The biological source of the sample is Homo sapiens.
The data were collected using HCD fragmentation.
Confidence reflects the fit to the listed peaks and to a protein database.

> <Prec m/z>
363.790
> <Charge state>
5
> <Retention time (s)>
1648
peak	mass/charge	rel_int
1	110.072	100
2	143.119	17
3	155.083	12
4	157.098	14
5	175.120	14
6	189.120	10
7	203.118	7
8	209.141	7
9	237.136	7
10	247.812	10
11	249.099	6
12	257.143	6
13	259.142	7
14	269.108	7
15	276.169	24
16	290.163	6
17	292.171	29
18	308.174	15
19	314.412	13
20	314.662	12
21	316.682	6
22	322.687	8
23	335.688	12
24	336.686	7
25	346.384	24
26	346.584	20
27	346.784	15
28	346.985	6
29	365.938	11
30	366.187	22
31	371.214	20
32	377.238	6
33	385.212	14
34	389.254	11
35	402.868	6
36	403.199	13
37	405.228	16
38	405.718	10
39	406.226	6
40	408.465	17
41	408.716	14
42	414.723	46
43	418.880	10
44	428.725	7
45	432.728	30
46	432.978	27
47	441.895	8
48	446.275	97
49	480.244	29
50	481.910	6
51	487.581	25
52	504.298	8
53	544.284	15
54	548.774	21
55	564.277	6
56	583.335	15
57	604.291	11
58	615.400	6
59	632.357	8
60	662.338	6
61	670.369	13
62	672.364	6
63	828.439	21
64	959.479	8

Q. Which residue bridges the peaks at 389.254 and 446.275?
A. Taking the difference yields 57.021, in agreement with glycine (G), residue mass 57.021.

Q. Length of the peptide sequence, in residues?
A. It has 17 residues.

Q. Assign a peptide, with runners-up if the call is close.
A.
* SPGLHVQHMGTSHGITR (0.99)

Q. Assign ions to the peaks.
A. 110.07 -> imm H; 155.08 -> PG internal; 157.10 -> a2; 175.12 -> y1; 209.14 -> HV-CO internal; 237.14 -> HV internal; 259.14 -> y2-NH3; 269.11 -> HM internal; 276.17 -> y2; 292.17 -> y5++; 308.17 -> GLH internal; 335.69 -> y6++; 346.38 -> y16^5; 346.58 -> y16^5 isotope; 346.78 -> y16^5 2nd isotope; 346.99 -> y16^5 3rd isotope; 366.19 -> y10+++; 389.25 -> y3; 405.23 -> PGLH internal; 405.72 -> y8-H2O++; 414.72 -> y8++; 428.73 -> b8++; 441.90 -> y12+++; 446.28 -> y4; 480.24 -> y9++; 487.58 -> y13+++; 504.30 -> PGLHV internal; 544.28 -> y15+++; 548.77 -> y10++; 564.28 -> b11-H2O++; 583.34 -> y5; 604.29 -> y11-NH3++; 632.36 -> PGLHVQ internal; 662.34 -> y12++; 670.37 -> y6; 828.44 -> y8; 959.48 -> y9